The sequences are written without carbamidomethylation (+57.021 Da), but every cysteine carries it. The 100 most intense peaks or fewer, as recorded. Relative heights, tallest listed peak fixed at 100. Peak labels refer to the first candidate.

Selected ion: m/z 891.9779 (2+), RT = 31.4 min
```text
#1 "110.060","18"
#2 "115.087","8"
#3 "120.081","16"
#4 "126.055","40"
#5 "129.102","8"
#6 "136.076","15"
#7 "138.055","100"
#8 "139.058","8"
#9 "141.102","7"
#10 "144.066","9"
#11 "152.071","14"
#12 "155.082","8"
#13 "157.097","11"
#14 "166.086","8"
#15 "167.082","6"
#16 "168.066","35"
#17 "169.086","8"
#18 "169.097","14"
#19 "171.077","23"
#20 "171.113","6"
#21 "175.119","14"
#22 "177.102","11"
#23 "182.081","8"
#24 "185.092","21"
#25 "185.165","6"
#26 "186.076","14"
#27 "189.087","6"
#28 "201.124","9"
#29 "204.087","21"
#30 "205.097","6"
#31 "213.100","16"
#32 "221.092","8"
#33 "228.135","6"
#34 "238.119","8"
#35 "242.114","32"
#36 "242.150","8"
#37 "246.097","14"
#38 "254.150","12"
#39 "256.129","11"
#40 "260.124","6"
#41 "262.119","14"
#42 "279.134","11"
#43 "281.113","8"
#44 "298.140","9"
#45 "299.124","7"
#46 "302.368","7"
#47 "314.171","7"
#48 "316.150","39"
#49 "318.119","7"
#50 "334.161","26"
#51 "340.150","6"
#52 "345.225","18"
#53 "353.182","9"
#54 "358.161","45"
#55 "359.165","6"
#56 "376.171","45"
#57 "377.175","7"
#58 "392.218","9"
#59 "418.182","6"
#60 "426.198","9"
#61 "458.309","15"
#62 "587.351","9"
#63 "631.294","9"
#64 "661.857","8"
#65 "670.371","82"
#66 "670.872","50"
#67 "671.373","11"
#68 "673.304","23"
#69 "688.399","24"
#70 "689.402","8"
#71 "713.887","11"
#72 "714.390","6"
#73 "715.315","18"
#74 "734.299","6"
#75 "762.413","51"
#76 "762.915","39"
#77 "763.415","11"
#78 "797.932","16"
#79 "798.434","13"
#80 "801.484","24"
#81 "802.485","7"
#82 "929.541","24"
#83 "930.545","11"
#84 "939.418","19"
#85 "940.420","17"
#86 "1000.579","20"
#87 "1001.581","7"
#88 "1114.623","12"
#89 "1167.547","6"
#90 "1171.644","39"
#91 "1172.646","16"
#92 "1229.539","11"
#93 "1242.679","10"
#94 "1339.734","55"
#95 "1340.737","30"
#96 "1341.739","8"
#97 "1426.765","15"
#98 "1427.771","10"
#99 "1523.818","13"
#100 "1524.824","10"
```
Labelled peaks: [(175.119, "y1"), (345.225, "y3"), (458.309, "y4"), (587.351, "y5"), (688.399, "y6"), (801.484, "y7"), (929.541, "y8"), (1000.579, "y9"), (1114.623, "y10"), (1171.644, "y11"), (1242.679, "y12"), (1339.734, "y13"), (670.371, "y13(2+)"), (1426.765, "y14"), (713.887, "y14(2+)"), (1523.818, "y15"), (762.413, "y15(2+)"), (797.932, "y16(2+)"), (189.087, "b2"), (260.124, "b3"), (661.857, "y13-17(2+)"), (171.077, "b2-18"), (242.114, "b3-18"), (426.198, "b5-18"), (238.119, "SAP-18 internal"), (256.129, "SAP internal"), (353.182, "APSP internal"), (670.872, "y13(2+) 13C"), (671.373, "y13(2+) 13C2"), (689.402, "y6 13C"), (714.390, "y14(2+) 13C"), (762.915, "y15(2+) 13C"), (763.415, "y15(2+) 13C2"), (798.434, "y16(2+) 13C"), (802.485, "y7 13C"), (930.545, "y8 13C"), (1001.581, "y9 13C"), (1172.646, "y11 13C"), (1340.737, "y13 13C"), (1341.739, "y13 13C2"), (1427.771, "y14 13C"), (1524.824, "y15 13C")]
Call: TSAPSPAGNAQLTELGIR
Estimated probability: 90%
Other candidates: none
Modifications: none; Formula: C75H127N23O27; Bonds covered: 15 of 17; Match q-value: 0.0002; Protein: Aspartate--tRNA(Asp/Asn) ligase (aspS, Q5ZVG2); Residues: 568-585; Species: Legionella pneumophila; Neutral mass: 1781.941 Da; Cleavage: one end was not made by the enzyme; Order taken from the database: T1-S2, G16-I17

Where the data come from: Sample origin: Legionella pneumophila. Digestion was done with trypsin. Acquisition: HCD on Q Exactive.